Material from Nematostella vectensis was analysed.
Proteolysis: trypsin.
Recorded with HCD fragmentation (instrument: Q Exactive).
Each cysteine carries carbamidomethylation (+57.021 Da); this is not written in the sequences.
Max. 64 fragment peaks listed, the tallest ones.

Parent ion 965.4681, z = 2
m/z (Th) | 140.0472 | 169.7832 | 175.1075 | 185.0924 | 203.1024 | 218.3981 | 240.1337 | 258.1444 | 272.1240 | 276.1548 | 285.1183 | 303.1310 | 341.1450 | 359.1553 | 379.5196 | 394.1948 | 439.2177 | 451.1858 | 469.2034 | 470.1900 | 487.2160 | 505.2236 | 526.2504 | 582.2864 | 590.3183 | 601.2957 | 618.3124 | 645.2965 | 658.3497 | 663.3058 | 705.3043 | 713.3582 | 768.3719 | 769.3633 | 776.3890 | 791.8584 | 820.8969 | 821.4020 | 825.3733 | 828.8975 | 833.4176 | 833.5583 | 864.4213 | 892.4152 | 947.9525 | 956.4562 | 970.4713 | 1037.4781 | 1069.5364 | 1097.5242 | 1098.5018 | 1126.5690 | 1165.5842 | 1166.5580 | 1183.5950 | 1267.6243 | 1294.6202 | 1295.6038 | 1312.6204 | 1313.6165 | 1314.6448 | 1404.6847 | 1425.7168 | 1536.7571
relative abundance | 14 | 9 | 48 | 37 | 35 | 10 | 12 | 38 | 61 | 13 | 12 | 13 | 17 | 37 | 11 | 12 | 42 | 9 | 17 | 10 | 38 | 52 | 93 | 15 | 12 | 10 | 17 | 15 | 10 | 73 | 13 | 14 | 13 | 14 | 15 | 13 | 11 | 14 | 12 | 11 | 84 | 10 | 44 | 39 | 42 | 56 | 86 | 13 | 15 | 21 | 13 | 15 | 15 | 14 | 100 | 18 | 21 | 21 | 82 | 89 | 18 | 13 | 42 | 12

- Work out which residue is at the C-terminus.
  K (lysine).

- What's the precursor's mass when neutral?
  1928.922 Da, where the mass equals 2 times (m/z − 1.00728).

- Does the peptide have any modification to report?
  No reportable modification.

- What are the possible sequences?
  TTSSQIEGGVHGLHSYEK
Match probability: 99%

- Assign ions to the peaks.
  276.1548 [y(2)+] | 439.2177 [y(3)+] | 526.2504 [y(4)+] | 663.3058 [y(5)+] | 776.3890 [y(6)+] | 833.4176 [y(7)+] | 970.4713 [y(8)+] | 1069.5364 [y(9)+] | 1126.5690 [y(10)+] | 1183.5950 [y(11)+] | 1312.6204 [y(12)+] | 1425.7168 [y(13)+] | 713.3582 [y(13)++] | 820.8969 [y(15)++] | 864.4213 [y(16)++] | 203.1024 [b(2)+] | 505.2236 [b(5)+] | 618.3124 [b(6)+] | 1097.5242 [b(11)+] | 1267.6243 [b(13)+] | 1404.6847 [b(14)+] | 892.4152 [b(17)++] | 258.1444 [y(2)-H2O+] | 645.2965 [y(5)-H2O+] | 1165.5842 [y(11)-H2O+] | 1166.5580 [y(11)-NH3+] | 1294.6202 [y(12)-H2O+] | 1295.6038 [y(12)-NH3+] | 1536.7571 [y(14)-NH3+] | 768.3719 [y(14)-H2O++] | 185.0924 [b(2)-H2O+] | 272.1240 [b(3)-H2O+] | 359.1553 [b(4)-H2O+] | 487.2160 [b(5)-H2O+] | 175.1075 [a(2)+] | 956.4562 [precursor-H2O++] | 285.1183 [int(SSQ-H2O)] | 303.1310 [int(SSQ)] | 821.4020 [y(15)++ isotope] | 1313.6165 [y(12)+ isotope]